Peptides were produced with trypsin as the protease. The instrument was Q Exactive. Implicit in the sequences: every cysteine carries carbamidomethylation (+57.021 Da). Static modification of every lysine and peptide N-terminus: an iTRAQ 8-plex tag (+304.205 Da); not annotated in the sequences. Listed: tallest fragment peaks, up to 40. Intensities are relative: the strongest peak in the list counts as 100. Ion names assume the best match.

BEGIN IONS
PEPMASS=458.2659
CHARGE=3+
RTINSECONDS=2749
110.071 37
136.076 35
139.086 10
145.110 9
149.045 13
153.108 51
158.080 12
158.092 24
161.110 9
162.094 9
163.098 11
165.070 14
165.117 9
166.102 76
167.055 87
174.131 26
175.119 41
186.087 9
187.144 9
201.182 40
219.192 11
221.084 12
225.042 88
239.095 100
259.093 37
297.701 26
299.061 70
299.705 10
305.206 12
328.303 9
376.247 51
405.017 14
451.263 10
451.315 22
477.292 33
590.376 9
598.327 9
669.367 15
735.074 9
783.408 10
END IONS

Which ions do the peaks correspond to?
175.119: y1; 451.263: y3; 598.327: y4; 669.367: y5; 783.408: y6; 376.247: b1; 477.292: b2; 590.376: b3; 158.092: y1-NH3; 136.076: Imm-Y

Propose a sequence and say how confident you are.
ATLNAFLYR (99%)

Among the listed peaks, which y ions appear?
y1, y3, y4, y5 and y6.

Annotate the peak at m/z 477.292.
The ion b2 gives the peak at m/z 477.292; it corresponds to the first 2 residues (AT), charge 1+.

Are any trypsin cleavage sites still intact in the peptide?
There are none.

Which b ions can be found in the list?
b1, b2 and b3.